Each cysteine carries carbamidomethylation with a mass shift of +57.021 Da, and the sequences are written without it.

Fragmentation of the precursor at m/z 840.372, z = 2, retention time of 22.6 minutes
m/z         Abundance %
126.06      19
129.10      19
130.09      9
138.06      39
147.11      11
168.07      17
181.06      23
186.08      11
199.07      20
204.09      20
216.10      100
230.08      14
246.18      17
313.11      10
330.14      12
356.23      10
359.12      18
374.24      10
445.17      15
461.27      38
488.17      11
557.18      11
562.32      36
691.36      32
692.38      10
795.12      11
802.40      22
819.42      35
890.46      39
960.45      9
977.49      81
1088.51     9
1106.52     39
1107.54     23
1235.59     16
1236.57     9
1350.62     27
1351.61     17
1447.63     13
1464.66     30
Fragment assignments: b2 216.10; y9 977.49; y10 1106.52; y8 890.46; y4 461.27; y5 562.32; y7 819.42; y6 691.36; y13 1464.66; y12 1350.62; y7-NH3 802.40; b2-NH3 199.07; y1-H2O 129.10; internal NDE 359.12; y2 246.18; y11 1235.59; b4 445.17; internal ND 230.08; y13-NH3 1447.63; b3 330.14; b5-NH3 557.18; y1 147.11; b3-NH3 313.11; y3 374.24; y3-H2O 356.23; y10-H2O 1088.51; y9-NH3 960.45; y1-NH3 130.09
Suggested sequence: SQNDEESAQETSQVK
Chance of being right: 99%
Other possibilities: n/a
Modified residues: none | Share of listed intensity explained: 77% | Species: Oryctolagus cuniculus

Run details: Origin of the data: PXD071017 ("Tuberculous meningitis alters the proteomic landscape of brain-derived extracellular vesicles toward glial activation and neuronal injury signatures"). Sample species: Oryctolagus cuniculus. Sample details: material: brain-derived extracellular vesicles. The digestion used trypsin. These spectra were measured on Orbitrap Exploris 240.